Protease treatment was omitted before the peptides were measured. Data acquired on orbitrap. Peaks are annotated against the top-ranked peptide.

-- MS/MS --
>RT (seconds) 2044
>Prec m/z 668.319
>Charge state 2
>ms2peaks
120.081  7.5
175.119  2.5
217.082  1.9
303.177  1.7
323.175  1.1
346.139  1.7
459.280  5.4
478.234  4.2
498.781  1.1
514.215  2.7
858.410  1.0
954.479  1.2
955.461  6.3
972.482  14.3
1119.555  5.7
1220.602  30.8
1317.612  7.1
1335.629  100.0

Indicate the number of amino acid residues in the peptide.
11 amino acid residues.

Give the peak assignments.
* 175.119 = y1
* 303.177 = y2
* 459.280 = y3
* 323.175 = y5(2+)
* 972.482 = y8
* 1119.555 = y9
* 1220.602 = y10
* 217.082 = b2
* 858.410 = y7-NH3
* 954.479 = y8-H2O
* 955.461 = y8-NH3
* 478.234 = y8-NH3(2+)
* 346.139 = b3-H2O
* 1335.629 = precursor
* 514.215 = int PTEAD
* 120.081 = F immonium

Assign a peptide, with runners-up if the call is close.
DTFPTEADRQR (almost certain, 99%)